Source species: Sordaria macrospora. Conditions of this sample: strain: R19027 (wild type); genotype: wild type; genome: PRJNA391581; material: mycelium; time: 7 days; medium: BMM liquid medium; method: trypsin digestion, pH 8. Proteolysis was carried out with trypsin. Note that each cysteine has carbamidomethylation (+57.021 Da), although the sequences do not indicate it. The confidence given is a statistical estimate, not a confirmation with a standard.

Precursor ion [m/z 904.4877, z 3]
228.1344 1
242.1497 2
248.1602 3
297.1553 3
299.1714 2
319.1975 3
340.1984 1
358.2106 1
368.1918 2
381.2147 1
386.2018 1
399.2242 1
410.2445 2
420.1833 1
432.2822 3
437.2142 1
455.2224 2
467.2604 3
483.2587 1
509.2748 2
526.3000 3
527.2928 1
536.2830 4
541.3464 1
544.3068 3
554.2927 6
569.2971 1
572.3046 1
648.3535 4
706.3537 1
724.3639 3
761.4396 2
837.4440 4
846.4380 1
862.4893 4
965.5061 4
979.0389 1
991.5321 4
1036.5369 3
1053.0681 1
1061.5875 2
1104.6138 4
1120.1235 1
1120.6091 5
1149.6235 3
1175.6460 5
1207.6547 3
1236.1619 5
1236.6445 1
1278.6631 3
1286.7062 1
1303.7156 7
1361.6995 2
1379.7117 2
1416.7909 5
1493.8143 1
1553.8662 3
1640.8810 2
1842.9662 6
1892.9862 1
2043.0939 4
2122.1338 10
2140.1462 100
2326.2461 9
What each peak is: 248.1602 [y(2)], 319.1975 [y(3)], 432.2822 [y(4)], 648.3535 [y(6)], 761.4396 [y(7)], 862.4893 [y(8)], 991.5321 [y(9)], 1104.6138 [y(10)], 1175.6460 [y(11)], 1303.7156 [y(12)], 1416.7909 [y(13)], 1553.8662 [y(14)], 1640.8810 [y(15)], 1842.9662 [y(17)], 2043.0939 [y(19)], 2140.1462 [y(20)], 1120.1235 [y(21)++], 2326.2461 [y(22)], 242.1497 [b(3)], 299.1714 [b(4)], 386.2018 [b(5)], 572.3046 [b(7)], 2122.1338 [y(20)-H2O], 368.1918 [b(5)-H2O], 455.2224 [b(6)-H2O], 554.2927 [b(7)-H2O], 358.2106 [a(5)], 544.3068 [a(7)], 228.1344 [GLG internal], 399.2242 [PSLT internal]
Best match: AGLGSSVPSLTTSHLQALETLSELATK, near certain, 99%
PTMs: none | Precursor mass error: +0.9 ppm | Share of listed intensity explained: 73% | Cleavages seen: 20 of 26 | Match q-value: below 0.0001 | From protein: TauD/TfdA-like domain-containing protein (SMACR_05138, A0A8S8ZUR4) | Taxon: Sordaria macrospora | Neutral mass: 2710.441 Da | Order taken from the database: A1-L3, S9-L10, S22-E23, T26-K27